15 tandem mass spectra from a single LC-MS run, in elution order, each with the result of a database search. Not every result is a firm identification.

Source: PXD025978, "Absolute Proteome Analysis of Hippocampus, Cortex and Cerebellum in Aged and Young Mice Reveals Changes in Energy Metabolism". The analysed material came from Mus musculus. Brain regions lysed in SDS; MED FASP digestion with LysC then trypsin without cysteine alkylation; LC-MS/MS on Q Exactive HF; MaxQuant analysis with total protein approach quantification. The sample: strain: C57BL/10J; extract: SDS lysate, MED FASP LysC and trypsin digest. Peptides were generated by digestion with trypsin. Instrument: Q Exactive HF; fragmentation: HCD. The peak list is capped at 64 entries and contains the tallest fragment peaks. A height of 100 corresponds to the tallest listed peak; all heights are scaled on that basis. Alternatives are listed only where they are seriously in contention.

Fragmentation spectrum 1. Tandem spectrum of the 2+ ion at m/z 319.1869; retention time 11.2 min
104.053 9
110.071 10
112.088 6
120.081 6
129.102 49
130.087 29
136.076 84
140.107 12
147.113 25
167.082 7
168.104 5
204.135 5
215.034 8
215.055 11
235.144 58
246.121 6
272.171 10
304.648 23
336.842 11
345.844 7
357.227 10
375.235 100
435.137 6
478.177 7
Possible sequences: no confident match

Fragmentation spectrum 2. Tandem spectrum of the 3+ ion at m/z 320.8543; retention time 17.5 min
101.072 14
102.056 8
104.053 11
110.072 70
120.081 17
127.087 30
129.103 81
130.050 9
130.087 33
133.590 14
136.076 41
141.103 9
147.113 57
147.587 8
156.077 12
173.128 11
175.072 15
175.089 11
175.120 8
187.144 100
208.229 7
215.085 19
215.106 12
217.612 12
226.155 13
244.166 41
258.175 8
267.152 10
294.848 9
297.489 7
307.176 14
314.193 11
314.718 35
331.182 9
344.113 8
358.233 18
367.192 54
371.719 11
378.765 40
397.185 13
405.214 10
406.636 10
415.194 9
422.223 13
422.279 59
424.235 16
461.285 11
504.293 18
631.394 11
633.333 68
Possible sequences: not identified

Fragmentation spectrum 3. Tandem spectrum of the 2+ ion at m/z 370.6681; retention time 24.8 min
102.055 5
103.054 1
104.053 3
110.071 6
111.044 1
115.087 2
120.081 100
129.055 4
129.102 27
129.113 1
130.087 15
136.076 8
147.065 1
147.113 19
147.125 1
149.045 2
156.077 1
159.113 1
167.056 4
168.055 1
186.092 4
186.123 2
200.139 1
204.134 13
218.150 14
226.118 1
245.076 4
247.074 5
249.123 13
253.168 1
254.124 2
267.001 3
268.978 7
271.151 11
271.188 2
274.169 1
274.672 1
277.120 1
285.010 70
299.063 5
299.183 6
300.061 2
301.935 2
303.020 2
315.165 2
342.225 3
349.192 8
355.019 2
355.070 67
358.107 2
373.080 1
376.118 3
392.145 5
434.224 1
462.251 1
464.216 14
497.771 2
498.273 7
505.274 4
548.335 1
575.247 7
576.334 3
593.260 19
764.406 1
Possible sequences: no confident match

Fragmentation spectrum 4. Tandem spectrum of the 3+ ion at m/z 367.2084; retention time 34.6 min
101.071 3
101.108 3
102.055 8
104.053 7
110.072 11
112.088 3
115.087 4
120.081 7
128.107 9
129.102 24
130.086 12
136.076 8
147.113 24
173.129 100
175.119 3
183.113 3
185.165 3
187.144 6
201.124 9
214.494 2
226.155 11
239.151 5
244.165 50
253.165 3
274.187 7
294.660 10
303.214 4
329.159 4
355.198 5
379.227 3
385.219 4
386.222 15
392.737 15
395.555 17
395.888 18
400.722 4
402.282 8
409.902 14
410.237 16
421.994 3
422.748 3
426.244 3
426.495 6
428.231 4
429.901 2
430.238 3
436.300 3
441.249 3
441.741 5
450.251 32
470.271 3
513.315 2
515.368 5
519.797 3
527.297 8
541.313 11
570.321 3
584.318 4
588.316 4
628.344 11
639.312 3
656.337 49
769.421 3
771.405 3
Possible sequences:
#1 SLANNVGLSPK (confidence 0.35)
#2 another sequence or form (confidence 0.65)
Identified fragments:
101.071 3 ?
101.108 3 K immonium
102.055 8 ?
104.053 7 ?
110.072 11 ?
112.088 3 ?
115.087 4 ?
120.081 7 ?
128.107 9 ?
129.102 24 y1-H2O
130.086 12 y1-NH3
136.076 8 ?
147.113 24 y1
173.129 100 a2
175.119 3 ?
183.113 3 b2-H2O
185.165 3 ?
187.144 6 ?
201.124 9 b2
214.494 2 ?
226.155 11 y2-H2O
239.151 5 ?
244.165 50 y2
253.165 3 ?
274.187 7 ?
294.660 10 ?
303.214 4 ?
329.159 4 ?
355.198 5 int. GLSP
379.227 3 ?
385.219 4 ?
386.222 15 ?
392.737 15 ?
395.555 17 ?
395.888 18 ?
400.722 4 ?
402.282 8 ?
409.902 14 ?
410.237 16 ?
421.994 3 ?
422.748 3 ?
426.244 3 ?
426.495 6 ?
428.231 4 ?
429.901 2 ?
430.238 3 ?
436.300 3 ?
441.249 3 y9-H2O++
441.741 5 y9-NH3++
450.251 32 y9++
470.271 3 ?
513.315 2 ?
515.368 5 ?
519.797 3 ?
527.297 8 ?
541.313 11 ?
570.321 3 ?
584.318 4 ?
588.316 4 ?
628.344 11 a7
639.312 3 b7-NH3
656.337 49 b7
769.421 3 b8
771.405 3 ?

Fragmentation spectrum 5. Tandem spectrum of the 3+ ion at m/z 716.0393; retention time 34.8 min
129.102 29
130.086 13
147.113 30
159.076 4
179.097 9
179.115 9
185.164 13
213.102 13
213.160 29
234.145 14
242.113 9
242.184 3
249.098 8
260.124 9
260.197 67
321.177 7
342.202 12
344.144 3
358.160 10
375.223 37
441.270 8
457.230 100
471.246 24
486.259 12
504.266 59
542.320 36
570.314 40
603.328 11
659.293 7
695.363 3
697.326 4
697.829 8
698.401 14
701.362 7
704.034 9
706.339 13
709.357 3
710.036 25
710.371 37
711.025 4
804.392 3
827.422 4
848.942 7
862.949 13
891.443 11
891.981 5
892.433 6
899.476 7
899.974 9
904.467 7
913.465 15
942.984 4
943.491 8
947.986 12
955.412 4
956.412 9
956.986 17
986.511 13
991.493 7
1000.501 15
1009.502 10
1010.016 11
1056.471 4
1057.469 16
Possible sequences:
#1 [Gln->pyro-Glu]-QHVFLRTTGRQSATSATSSK (confidence 0.90)
Modified residues: cyclisation to pyroglutamate on the N-terminus
Cleavages seen: 7 of 19
Identified fragments:
129.102 29 y1-H2O
130.086 13 y1-NH3
147.113 30 y1
159.076 4 ?
179.097 9 ?
179.115 9 ?
185.164 13 ?
213.102 13 ?
213.160 29 ?
234.145 14 y2
242.113 9 int. TTG-H2O
242.184 3 ?
249.098 8 b2
260.124 9 int. TTG
260.197 67 ?
321.177 7 y3
342.202 12 ?
344.144 3 ?
358.160 10 ?
375.223 37 ?
441.270 8 ?
457.230 100 ?
471.246 24 ?
486.259 12 ?
504.266 59 ?
542.320 36 ?
570.314 40 ?
603.328 11 ?
659.293 7 ?
695.363 3 ?
697.326 4 ?
697.829 8 ?
698.401 14 ?
701.362 7 ?
704.034 9 ?
706.339 13 ?
709.357 3 ?
710.036 25 precursor-H2O+++
710.371 37 precursor-H2O+++ isotope
711.025 4 ?
804.392 3 ?
827.422 4 b15++
848.942 7 ?
862.949 13 b16++
891.443 11 ?
891.981 5 ?
892.433 6 ?
899.476 7 ?
899.974 9 y17++
904.467 7 b17-H2O++
913.465 15 b17++
942.984 4 ?
943.491 8 ?
947.986 12 b18-H2O++
955.412 4 ?
956.412 9 ?
956.986 17 b18++
986.511 13 ?
991.493 7 b19-H2O++
1000.501 15 b19++
1009.502 10 ?
1010.016 11 ?
1056.471 4 ?
1057.469 16 ?

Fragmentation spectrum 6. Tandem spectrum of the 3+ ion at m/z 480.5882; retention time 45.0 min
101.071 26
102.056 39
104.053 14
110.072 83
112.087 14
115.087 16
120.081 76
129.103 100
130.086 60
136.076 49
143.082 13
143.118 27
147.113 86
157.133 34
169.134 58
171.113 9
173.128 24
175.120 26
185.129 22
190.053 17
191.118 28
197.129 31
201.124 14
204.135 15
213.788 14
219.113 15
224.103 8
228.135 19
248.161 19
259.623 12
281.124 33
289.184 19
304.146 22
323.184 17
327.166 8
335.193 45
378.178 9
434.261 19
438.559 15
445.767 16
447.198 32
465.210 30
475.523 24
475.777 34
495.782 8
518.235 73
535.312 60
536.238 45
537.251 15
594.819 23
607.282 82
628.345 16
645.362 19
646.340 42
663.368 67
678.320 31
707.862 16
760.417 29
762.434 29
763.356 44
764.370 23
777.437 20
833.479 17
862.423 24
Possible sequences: no reliable match

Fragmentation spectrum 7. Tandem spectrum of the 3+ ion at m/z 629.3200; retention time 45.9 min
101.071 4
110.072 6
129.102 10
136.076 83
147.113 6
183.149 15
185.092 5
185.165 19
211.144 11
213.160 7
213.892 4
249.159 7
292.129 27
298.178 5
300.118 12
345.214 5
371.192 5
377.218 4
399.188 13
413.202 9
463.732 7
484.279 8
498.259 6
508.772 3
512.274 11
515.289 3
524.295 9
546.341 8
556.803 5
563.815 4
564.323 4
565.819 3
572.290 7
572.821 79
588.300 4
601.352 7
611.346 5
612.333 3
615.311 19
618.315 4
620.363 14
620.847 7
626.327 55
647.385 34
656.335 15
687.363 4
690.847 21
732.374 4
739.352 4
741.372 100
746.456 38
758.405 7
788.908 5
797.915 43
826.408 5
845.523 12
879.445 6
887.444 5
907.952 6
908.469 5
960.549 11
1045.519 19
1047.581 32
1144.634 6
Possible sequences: no confident match
A peptide near this m/z would explain some peaks: LPSDVVTSVRGK, 2+, precursor 629.36. Ions: y1 147.113, b2 211.144, b3 298.178, b4 413.202, b5 512.274, y6 647.385, y7 746.456, y8 845.523, y9 960.549, y10 1047.581, y11 1144.634

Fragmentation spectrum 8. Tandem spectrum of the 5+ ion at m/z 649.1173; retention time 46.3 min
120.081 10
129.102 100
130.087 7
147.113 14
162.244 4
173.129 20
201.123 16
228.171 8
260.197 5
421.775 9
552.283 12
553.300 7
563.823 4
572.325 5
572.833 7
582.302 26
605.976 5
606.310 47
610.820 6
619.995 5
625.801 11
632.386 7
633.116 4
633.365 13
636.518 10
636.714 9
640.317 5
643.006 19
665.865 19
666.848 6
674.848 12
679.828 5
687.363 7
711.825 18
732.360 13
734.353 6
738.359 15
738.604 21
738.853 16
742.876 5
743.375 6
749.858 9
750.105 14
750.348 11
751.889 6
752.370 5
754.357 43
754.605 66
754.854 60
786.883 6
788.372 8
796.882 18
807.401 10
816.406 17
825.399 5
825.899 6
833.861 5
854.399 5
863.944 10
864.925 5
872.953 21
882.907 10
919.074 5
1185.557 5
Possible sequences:
#1 VKPPRPRAPESDM[Oxidation]GDEDQDQERDAVFLK (confidence 0.90)
Modified residues: oxidation on M13
Cleavages seen: 11 of 27
Identified fragments:
120.081 10 F immonium
129.102 100 y1-H2O
130.087 7 y1-NH3
147.113 14 y1
162.244 4 ?
173.129 20 ?
201.123 16 ?
228.171 8 b2
260.197 5 y2
421.775 9 ?
552.283 12 ?
553.300 7 y9++
563.823 4 ?
572.325 5 ?
572.833 7 ?
582.302 26 ?
605.976 5 ?
606.310 47 ?
610.820 6 y10++
619.995 5 ?
625.801 11 ?
632.386 7 ?
633.116 4 ?
633.365 13 ?
636.518 10 ?
636.714 9 ?
640.317 5 ?
643.006 19 ?
665.865 19 b12++
666.848 6 ?
674.848 12 y11++
679.828 5 ?
687.363 7 ?
711.825 18 ?
732.360 13 y12++
734.353 6 ?
738.359 15 ?
738.604 21 ?
738.853 16 ?
742.876 5 ?
743.375 6 ?
749.858 9 ?
750.105 14 ?
750.348 11 ?
751.889 6 ?
752.370 5 ?
754.357 43 ?
754.605 66 ?
754.854 60 ?
786.883 6 ?
788.372 8 y13-NH3++
796.882 18 y13++
807.401 10 ?
816.406 17 b15-H2O++
825.399 5 b15++
825.899 6 b15++ isotope
833.861 5 ?
854.399 5 y14++
863.944 10 ?
864.925 5 ?
872.953 21 ?
882.907 10 y15++
919.074 5 ?
1185.557 5 ?

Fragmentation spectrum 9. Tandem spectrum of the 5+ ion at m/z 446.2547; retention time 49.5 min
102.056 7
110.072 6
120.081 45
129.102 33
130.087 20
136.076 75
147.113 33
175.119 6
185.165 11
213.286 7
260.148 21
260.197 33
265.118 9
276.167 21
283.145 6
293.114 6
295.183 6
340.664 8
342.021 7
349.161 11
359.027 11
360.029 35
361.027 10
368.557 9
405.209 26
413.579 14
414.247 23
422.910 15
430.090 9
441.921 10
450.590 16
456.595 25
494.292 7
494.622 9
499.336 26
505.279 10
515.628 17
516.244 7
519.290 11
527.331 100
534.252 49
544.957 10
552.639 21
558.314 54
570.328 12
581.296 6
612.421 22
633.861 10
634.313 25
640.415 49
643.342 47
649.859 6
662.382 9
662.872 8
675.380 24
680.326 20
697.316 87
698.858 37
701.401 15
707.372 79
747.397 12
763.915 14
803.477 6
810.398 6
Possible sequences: none found
A peptide near this m/z would explain some peaks: RISGLIYEETR, 3+, precursor 446.25. Ions: y1 175.119, y2 276.167, y3 405.209, b4 414.247, b5 527.331, y4 534.252, b6 640.415, y5 697.316, b7 803.477, y6 810.398

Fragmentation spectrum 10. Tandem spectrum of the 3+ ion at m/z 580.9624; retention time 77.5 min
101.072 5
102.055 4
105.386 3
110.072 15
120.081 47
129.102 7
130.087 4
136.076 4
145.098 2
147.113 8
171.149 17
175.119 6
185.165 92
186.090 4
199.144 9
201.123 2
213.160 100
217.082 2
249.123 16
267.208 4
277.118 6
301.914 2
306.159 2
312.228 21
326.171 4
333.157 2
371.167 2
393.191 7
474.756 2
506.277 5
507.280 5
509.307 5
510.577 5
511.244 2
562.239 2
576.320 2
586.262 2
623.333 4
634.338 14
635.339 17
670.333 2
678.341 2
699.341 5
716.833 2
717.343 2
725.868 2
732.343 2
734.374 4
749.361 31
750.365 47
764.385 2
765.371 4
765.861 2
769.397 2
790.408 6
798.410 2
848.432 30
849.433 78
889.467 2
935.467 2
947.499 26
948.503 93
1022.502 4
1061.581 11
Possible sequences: unknown
A peptide near this m/z would explain some peaks: VLVVDQLSMR, 2+, precursor 580.33. Ions: y1 175.119, b2 213.160, y2 306.159, b3 312.228, y3 393.191, y4 506.277, y5 634.338, y6 749.361, y7 848.432, y8 947.499

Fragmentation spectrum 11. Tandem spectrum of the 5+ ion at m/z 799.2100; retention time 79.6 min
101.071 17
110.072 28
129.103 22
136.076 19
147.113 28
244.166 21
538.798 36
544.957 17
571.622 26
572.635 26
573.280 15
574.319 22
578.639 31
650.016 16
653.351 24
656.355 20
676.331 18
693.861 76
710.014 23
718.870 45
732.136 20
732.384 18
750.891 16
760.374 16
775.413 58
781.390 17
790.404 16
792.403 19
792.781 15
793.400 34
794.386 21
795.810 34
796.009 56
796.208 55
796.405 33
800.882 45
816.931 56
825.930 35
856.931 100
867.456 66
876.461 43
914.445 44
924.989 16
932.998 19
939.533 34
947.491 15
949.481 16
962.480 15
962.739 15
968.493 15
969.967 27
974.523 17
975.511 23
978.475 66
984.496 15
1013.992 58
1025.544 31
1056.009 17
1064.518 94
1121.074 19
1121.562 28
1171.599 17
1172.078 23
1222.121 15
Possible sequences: no confident match

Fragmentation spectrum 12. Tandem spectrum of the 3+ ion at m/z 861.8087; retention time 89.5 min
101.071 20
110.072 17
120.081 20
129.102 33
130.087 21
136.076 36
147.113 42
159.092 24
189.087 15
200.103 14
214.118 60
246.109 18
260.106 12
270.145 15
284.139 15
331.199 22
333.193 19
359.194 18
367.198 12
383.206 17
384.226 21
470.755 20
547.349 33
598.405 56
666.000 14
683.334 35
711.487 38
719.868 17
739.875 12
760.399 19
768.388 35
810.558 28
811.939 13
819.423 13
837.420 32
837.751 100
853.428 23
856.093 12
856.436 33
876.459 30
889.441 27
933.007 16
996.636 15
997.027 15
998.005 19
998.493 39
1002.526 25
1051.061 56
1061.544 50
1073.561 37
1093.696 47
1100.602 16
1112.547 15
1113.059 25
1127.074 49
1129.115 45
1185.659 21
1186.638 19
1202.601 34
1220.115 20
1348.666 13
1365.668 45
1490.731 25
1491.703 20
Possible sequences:
#1 VNLGVGAYRTDESQPWVLPVVRK (confidence 0.90)
Modified residues: none
Cleavages seen: 10 of 22
Identified fragments:
101.071 20 Q immonium
110.072 17 ?
120.081 20 ?
129.102 33 y1-H2O
130.087 21 y1-NH3
136.076 36 Y immonium
147.113 42 y1
159.092 24 W immonium
189.087 15 ?
200.103 14 ?
214.118 60 b2
246.109 18 ?
260.106 12 ?
270.145 15 ?
284.139 15 ?
331.199 22 ?
333.193 19 ?
359.194 18 ?
367.198 12 b4-NH3
383.206 17 int. PWV
384.226 21 b4
470.755 20 ?
547.349 33 y9++
598.405 56 y5
666.000 14 ?
683.334 35 ?
711.487 38 y6
719.868 17 ?
739.875 12 ?
760.399 19 ?
768.388 35 ?
810.558 28 y7
811.939 13 ?
819.423 13 ?
837.420 32 ?
837.751 100 ?
853.428 23 ?
856.093 12 ?
856.436 33 ?
876.459 30 ?
889.441 27 ?
933.007 16 ?
996.636 15 y8
997.027 15 ?
998.005 19 ?
998.493 39 ?
1002.526 25 ?
1051.061 56 y18++
1061.544 50 ?
1073.561 37 ?
1093.696 47 y9
1100.602 16 y19++
1112.547 15 ?
1113.059 25 ?
1127.074 49 ?
1129.115 45 y20++
1185.659 21 y21++
1186.638 19 ?
1202.601 34 ?
1220.115 20 ?
1348.666 13 ?
1365.668 45 ?
1490.731 25 b14
1491.703 20 ?

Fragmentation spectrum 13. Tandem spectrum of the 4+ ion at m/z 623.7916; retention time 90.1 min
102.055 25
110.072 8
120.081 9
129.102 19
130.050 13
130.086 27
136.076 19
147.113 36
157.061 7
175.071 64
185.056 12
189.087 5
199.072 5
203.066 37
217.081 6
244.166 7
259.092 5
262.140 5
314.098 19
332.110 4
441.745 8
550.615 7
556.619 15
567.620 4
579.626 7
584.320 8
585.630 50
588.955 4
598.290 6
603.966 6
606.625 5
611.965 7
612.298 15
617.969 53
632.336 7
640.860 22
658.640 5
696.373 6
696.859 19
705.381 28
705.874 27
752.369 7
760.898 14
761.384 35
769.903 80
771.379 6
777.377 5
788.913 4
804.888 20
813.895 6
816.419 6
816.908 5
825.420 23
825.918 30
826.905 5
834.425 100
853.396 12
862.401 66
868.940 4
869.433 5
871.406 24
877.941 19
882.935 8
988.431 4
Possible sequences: unidentified

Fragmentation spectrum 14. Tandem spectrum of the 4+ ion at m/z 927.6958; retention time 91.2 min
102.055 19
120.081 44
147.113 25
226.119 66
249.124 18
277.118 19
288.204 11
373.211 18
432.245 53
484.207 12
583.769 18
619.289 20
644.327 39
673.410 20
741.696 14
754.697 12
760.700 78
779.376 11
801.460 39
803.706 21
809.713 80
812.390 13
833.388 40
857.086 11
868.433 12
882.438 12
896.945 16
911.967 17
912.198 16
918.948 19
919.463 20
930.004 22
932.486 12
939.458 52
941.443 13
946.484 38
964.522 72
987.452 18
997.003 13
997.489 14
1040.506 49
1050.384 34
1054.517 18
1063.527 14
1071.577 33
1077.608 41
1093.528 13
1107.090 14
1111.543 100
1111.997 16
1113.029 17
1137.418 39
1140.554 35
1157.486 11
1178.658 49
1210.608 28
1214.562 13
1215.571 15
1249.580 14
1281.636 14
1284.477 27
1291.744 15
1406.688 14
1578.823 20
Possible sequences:
#1 ADRAGVLAGHDNRVSCLGVTDDGM[Oxidation]AVATGSWDSFLK (confidence 0.90)
Modified residues: oxidation on M24
Cleavages seen: 15 of 35
Identified fragments:
102.055 19 ?
120.081 44 F immonium
147.113 25 y1
226.119 66 ?
249.124 18 ?
277.118 19 ?
288.204 11 ?
373.211 18 ?
432.245 53 ?
484.207 12 ?
583.769 18 ?
619.289 20 ?
644.327 39 ?
673.410 20 ?
741.696 14 b22+++
754.697 12 ?
760.700 78 b23+++
779.376 11 ?
801.460 39 ?
803.706 21 ?
809.713 80 b24+++
812.390 13 ?
833.388 40 b25+++
857.086 11 ?
868.433 12 b17++
882.438 12 y7
896.945 16 b18++
911.967 17 ?
912.198 16 ?
918.948 19 ?
919.463 20 ?
930.004 22 ?
932.486 12 ?
939.458 52 y8
941.443 13 ?
946.484 38 b19++
964.522 72 ?
987.452 18 ?
997.003 13 b20++
997.489 14 ?
1040.506 49 y9
1050.384 34 ?
1054.517 18 b21++
1063.527 14 b11
1071.577 33 ?
1077.608 41 ?
1093.528 13 y10-H2O
1107.090 14 ?
1111.543 100 y10
1111.997 16 ?
1113.029 17 ?
1137.418 39 ?
1140.554 35 b23++
1157.486 11 ?
1178.658 49 ?
1210.608 28 y11
1214.562 13 ?
1215.571 15 ?
1249.580 14 b25++
1281.636 14 y12
1284.477 27 ?
1291.744 15 ?
1406.688 14 ?
1578.823 20 ?

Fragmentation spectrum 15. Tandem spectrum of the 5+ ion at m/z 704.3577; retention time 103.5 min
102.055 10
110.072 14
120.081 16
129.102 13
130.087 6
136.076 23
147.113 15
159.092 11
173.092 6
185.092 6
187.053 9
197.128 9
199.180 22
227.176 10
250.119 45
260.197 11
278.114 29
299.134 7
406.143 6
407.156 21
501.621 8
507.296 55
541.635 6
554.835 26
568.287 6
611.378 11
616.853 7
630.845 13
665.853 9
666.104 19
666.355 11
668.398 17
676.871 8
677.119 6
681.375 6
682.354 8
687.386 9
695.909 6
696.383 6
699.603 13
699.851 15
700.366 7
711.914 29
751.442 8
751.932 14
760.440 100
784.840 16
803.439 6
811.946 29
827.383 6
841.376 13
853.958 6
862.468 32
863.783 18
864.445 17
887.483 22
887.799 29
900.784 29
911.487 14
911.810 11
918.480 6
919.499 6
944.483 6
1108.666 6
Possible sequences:
#1 NYEFM[Oxidation]WNPHLGYILTCPSNLGTGLRAGVHIK (confidence 0.90)
Modified residues: oxidation on M5
Cleavages seen: 13 of 30
Identified fragments:
102.055 10 E immonium
110.072 14 H immonium
120.081 16 F immonium
129.102 13 y1-H2O
130.087 6 y1-NH3
136.076 23 Y immonium
147.113 15 y1
159.092 11 W immonium
173.092 6 ?
185.092 6 int. PS
187.053 9 ?
197.128 9 ?
199.180 22 int. IL-CO
227.176 10 int. IL
250.119 45 a2
260.197 11 y2
278.114 29 b2
299.134 7 int. PSN
406.143 6 ?
407.156 21 b3
501.621 8 ?
507.296 55 y15+++
541.635 6 y16+++
554.835 26 y11++
568.287 6 int. PHLGY
611.378 11 y12++
616.853 7 ?
630.845 13 ?
665.853 9 ?
666.104 19 ?
666.355 11 ?
668.398 17 y13++
676.871 8 ?
677.119 6 ?
681.375 6 int. PHLGYI
682.354 8 ?
687.386 9 ?
695.909 6 ?
696.383 6 ?
699.603 13 ?
699.851 15 ?
700.366 7 ?
711.914 29 y14++
751.442 8 y15-H2O++
751.932 14 y15-NH3++
760.440 100 y15++
784.840 16 b12++
803.439 6 y16-NH3++
811.946 29 y16++
827.383 6 ?
841.376 13 b13++
853.958 6 y17-NH3++
862.468 32 y17++
863.783 18 ?
864.445 17 ?
887.483 22 ?
887.799 29 ?
900.784 29 ?
911.487 14 ?
911.810 11 ?
918.480 6 ?
919.499 6 ?
944.483 6 ?
1108.666 6 y11